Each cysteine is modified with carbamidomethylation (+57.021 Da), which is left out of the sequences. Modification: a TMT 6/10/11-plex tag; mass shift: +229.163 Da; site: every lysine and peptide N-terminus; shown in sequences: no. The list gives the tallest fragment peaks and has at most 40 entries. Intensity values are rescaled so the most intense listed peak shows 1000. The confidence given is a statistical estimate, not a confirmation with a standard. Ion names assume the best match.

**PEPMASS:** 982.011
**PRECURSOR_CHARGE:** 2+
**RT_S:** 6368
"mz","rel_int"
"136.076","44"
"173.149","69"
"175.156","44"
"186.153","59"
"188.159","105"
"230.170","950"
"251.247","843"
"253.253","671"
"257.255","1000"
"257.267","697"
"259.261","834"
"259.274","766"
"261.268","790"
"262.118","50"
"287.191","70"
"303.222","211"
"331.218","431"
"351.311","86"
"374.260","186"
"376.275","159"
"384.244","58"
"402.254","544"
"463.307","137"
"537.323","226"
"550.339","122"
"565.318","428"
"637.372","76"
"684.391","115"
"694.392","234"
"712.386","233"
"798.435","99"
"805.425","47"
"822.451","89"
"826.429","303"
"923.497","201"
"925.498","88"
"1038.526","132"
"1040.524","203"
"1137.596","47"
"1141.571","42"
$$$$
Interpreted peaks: 376.275: y(1); 463.307: y(2); 550.339: y(3); 637.372: y(4); 694.392: y(5); 822.451: y(6); 923.497: y(7); 1038.526: y(8); 1137.596: y(9); 331.218: b(1); 402.254: b(2); 565.318: b(3); 712.386: b(4); 826.429: b(5); 925.498: b(6); 1040.524: b(7); 1141.571: b(8); 805.425: y(6)-17; 384.244: b(2)-18; 303.222: a(1); 374.260: a(2); 537.323: a(3); 684.391: a(4); 798.435: a(5); 136.076: immonium Y; 230.170: cleaved tag
Call: TAYFNVDTQGSSSK (confidence 99%)
Chemical formula: C80[13C]8H137N19[15N]2O29 | Calculated monoisotopic mass: 1962.0100 Da | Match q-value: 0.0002 | Protein: Filamin (MGAL_10B000650, A0A8B6DL76) | Residues: 630-643 | Protein's organism: Mytilus galloprovincialis | Neutral mass: 1962.007 Da

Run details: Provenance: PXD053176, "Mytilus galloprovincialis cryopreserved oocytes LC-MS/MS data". This sample is of Mytilus galloprovincialis origin. Experimental condition: material: oocytes; multiplexed conditions: seawater control, DMSO 1.5 M, ethylene glycol 1.5 M, each cryoprotectant with flash freezing or monitored slow freezing; fraction: 5. The peptides result from digestion with trypsin. MS used: LTQ Orbitrap Elite.